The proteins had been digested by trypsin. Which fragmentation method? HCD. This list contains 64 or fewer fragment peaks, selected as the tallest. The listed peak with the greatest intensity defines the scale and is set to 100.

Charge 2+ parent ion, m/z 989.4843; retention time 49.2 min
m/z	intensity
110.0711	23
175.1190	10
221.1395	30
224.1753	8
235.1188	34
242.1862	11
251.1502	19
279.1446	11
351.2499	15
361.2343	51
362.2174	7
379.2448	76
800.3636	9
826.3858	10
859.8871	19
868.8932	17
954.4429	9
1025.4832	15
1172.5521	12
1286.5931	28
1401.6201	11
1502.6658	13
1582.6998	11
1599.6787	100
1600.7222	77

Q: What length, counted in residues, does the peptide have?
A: 17 residues in total.

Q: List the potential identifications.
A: KLHPTDNFAQSSC[Carbamidomethyl]FGLR
Est. probability: 99%
Alternative assignments: -

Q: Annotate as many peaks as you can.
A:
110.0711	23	imm H
175.1190	10	y1
221.1395	30	?
224.1753	8	b2-H2O
235.1188	34	int(HP)
242.1862	11	b2
251.1502	19	int(LH)
279.1446	11	?
351.2499	15	a3
361.2343	51	b3-H2O
362.2174	7	b3-NH3
379.2448	76	b3
800.3636	9	y14++
826.3858	10	y7
859.8871	19	y15-H2O++
868.8932	17	y15++
954.4429	9	y8
1025.4832	15	y9
1172.5521	12	y10
1286.5931	28	y11
1401.6201	11	y12
1502.6658	13	y13
1582.6998	11	y14-NH3
1599.6787	100	?
1600.7222	77	?

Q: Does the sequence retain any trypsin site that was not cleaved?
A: Yes, 1: after K1.